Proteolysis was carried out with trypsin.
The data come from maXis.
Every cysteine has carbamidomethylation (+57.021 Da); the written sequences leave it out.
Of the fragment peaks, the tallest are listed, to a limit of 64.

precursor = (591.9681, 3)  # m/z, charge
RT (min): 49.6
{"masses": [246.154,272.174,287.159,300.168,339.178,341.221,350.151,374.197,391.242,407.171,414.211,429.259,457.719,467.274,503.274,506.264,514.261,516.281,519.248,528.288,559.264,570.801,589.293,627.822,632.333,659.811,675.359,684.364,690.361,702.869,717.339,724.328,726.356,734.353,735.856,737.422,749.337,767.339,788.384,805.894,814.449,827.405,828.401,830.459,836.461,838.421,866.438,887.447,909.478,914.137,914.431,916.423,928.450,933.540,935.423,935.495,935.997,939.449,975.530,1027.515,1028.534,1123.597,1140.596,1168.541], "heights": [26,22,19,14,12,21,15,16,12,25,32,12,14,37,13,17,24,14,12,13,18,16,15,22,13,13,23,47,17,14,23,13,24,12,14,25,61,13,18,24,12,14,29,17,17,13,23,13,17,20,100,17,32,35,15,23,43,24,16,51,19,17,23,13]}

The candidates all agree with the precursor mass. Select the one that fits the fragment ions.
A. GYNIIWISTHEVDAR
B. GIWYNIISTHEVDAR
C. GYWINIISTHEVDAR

(C)

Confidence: near certain, 99%
Assigned peaks:
y8 914.43
y9 1027.52
y12++ 684.36
y7++ 414.21
y2 246.15
b3 407.17
y6 726.36
y9++ 514.26
y10 1140.60
y12-H2O++ 675.36
y11++ 627.82
y10++ 570.80
y5 589.29
y8++ 457.72
y7 827.41
precursor++ 887.45